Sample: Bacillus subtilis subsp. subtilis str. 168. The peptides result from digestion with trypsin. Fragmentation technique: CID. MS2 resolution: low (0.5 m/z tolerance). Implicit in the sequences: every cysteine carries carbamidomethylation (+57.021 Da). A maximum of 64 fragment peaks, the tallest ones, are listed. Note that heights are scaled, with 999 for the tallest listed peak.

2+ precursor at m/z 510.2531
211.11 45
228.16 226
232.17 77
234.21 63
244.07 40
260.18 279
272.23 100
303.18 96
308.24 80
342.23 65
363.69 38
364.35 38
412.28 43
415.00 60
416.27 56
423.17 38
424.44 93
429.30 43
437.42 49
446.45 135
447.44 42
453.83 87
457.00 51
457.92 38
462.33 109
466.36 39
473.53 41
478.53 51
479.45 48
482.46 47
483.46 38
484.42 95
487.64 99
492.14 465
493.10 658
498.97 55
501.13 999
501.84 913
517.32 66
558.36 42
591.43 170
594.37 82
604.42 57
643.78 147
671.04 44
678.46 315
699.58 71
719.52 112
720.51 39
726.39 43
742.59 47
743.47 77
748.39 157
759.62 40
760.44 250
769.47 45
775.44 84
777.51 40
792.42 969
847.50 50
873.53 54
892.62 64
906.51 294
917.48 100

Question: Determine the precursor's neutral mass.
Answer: 1018.492 Da, obtained as 2 × (m/z − 1.00728).

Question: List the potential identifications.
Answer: INNSESDLK (high)

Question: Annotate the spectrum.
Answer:
  211.11 b2-NH3
  228.16 b2
  260.18 y2
  342.23 b3
  412.28 b4-NH3
  429.30 b4
  453.83 y8^2
  462.33 y4
  501.13 parent-H2O^2
  558.36 b5
  591.43 y5
  678.46 y6
  743.47 b7-NH3
  760.44 b7
  775.44 y7-NH3
  792.42 y7
  873.53 b8
  906.51 y8

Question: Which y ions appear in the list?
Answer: y2, y4, y5, y6, y7 and y8.

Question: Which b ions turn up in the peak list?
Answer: b2, b3, b4, b5, b7 and b8.

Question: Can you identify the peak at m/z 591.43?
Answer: You are looking at y5 at m/z 591.43, which corresponds to the last 5 residues (ESDLK), charge 1+.